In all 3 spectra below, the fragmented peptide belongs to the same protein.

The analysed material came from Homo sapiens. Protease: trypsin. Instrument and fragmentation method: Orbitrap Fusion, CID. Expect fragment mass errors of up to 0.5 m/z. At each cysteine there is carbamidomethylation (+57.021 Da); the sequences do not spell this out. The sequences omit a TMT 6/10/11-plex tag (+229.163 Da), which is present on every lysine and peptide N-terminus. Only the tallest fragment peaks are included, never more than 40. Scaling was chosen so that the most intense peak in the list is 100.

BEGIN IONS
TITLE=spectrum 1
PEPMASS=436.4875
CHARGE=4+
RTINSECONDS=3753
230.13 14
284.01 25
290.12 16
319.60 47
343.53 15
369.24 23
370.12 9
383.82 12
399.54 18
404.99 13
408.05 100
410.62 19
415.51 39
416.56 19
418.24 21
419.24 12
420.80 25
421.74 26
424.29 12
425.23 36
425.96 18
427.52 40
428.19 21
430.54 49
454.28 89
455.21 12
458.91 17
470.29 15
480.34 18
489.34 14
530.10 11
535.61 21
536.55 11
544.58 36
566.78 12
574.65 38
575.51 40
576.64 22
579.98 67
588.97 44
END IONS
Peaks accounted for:
y3 369.24
y4 470.29
y8^2 489.34
y10^2 588.97
b2 454.28
b4^2 319.60
b5^2 383.82
b2 13C 455.21
Top candidate: SHIAQWSPHTPPR
Certainty: 0.90

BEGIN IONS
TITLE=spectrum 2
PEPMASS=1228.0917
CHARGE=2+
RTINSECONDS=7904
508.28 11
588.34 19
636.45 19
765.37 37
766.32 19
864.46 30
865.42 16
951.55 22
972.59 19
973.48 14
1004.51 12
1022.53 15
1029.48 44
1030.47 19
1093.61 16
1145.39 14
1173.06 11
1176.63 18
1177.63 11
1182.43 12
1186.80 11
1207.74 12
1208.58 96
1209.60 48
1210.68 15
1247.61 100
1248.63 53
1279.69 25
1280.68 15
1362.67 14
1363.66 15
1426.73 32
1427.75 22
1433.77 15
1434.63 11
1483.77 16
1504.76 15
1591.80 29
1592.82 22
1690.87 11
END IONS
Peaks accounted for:
y5 588.34
y9 972.59
y10 1029.48
y11 1176.63
y12 1247.61
y13 1362.67
y14 1433.77
y15 1504.76
y16 1591.80
y17 1690.87
b2 508.28
b3 636.45
b4 765.37
b5 864.46
b6 951.55
b7 1022.53
b8 1093.61
b9 1208.58
b10 1279.69
b11 1426.73
b12 1483.77
b7-H2O 1004.51
b4 13C 766.32
b5 13C 865.42
y9 13C 973.48
y10 13C 1030.47
y11 13C 1177.63
b9 13C 1209.60
y12 13C 1248.63
b10 13C 1280.68
b11 13C 1427.75
y14 13C 1434.63
y16 13C 1592.82
Top candidate: MFQEVSAADAFGPGTEGQVER
Certainty: 0.99

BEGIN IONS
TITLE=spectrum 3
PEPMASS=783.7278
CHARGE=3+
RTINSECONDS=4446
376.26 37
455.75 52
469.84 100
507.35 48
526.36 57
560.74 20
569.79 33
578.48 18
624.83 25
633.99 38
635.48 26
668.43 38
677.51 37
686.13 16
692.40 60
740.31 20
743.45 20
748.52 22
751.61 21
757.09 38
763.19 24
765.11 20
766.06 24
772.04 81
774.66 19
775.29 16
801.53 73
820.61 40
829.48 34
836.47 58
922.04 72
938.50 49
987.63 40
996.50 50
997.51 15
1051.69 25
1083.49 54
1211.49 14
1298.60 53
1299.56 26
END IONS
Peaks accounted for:
y1 376.26
y2 507.35
y3 635.48
y4 692.40
y6 836.47
y7 996.50
y8 1083.49
y9 1211.49
y10 1298.60
y12^2 774.66
b5 801.53
b6 938.50
b6^2 469.84
b7 1051.69
b7^2 526.36
b8^2 569.79
b9^2 633.99
b10^2 677.51
b13^2 829.48
b15^2 922.04
b16^2 987.63
y12-H2O^2 766.06
b8-H2O^2 560.74
b9-H2O^2 624.83
b11-H2O^2 748.52
b4-H2O or b10-H2O^2 668.43
y7 13C 997.51
y10 13C 1299.56
Top candidate: QQISDHISQSCGSGQMK
Certainty: 0.99

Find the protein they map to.
Interleukin-6 receptor subunit beta (IL6ST, P40189).

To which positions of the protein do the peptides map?
SHIAQWSPHTPPR (661-673), QQISDHISQSCGSGQMK (850-866), MFQEVSAADAFGPGTEGQVER (867-887).

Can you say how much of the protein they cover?
51 of 918 residues covered (6%).